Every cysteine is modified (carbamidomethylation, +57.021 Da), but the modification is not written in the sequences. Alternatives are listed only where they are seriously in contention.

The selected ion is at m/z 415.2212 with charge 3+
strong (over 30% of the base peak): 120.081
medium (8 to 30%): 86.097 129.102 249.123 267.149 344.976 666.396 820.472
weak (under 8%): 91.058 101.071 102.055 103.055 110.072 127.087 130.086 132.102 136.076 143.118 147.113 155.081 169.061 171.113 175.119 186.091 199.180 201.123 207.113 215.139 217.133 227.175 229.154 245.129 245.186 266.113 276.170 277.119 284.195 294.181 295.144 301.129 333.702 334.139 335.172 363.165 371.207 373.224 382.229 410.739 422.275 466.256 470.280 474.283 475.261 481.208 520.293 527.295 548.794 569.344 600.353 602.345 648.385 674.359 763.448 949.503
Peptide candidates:
  FFEGPPFKFK | 99%
Mods: none
Calculated monoisotopic mass: 1242.6437 Da
Error: -1.6 ppm
Backbone bonds with an ion: 9 of 9
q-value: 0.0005
Precursor neutral mass: 1242.642 Da
Order taken from the database: none
Annotated peaks:
m/z 102.055: imm(E)
m/z 120.081: imm(F)
m/z 127.087: internal GP-CO
m/z 129.102: y1-H2O
m/z 130.086: y1-NH3
m/z 147.113: y1
m/z 155.081: internal GP
m/z 217.133: internal PF-CO
m/z 245.129: internal PF
m/z 249.123: internal FE-CO
m/z 267.149: a2
m/z 276.170: y2-H2O
m/z 277.119: internal FE
m/z 294.181: y2
m/z 295.144: b2
m/z 333.702: y5²⁺
m/z 334.139: internal FEG
m/z 373.224: internal PFK
m/z 382.229: y6²⁺
m/z 410.739: y7²⁺
m/z 422.275: y3
m/z 466.256: y8-H2O²⁺
m/z 475.261: y8²⁺
m/z 481.208: b4
m/z 520.293: internal PFKF
m/z 548.794: y9²⁺
m/z 569.344: y4
m/z 666.396: y5
m/z 763.448: y6
m/z 820.472: y7

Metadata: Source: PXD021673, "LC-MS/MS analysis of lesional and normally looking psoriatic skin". Sample from Homo sapiens. The sample was digested using trypsin. Spectra were acquired by HCD fragmentation; the instrument was Q Exactive.